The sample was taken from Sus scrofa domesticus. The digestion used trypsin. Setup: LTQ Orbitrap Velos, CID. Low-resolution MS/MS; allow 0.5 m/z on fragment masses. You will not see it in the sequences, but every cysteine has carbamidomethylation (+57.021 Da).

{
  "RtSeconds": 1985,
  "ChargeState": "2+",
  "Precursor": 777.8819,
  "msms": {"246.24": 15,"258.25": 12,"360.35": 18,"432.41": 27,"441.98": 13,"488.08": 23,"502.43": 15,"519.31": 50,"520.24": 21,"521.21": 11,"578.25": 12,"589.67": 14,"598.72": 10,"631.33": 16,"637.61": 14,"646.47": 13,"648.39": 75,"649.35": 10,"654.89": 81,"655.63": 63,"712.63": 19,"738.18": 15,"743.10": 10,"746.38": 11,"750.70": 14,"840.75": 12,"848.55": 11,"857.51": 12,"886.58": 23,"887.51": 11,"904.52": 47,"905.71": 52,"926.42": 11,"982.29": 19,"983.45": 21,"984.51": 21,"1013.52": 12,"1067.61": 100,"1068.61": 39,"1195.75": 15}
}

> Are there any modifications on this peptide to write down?
No, there is none to report.

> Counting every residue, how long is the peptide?
It has 13 residues.

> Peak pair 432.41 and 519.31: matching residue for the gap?
The gap equals 86.90 and corresponds to serine (S), which has a residue mass of 87.03.

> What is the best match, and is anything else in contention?
MDLQYQKESGSLR
Reliability: very high

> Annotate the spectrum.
{"1067.61": "y9+", "654.89": "y11++", "648.39": "y6+", "519.31": "y5+", "904.52": "y8+", "1068.61": "y9+ M+1", "432.41": "y4+", "886.58": "y8-H2O+", "488.08": "b4+", "520.24": "y5+ M+1", "712.63": "y12++", "360.35": "b3+", "631.33": "y6-NH3+", "1195.75": "y10+", "887.51": "y8-H2O+ M+1", "649.35": "y6+ M+1"}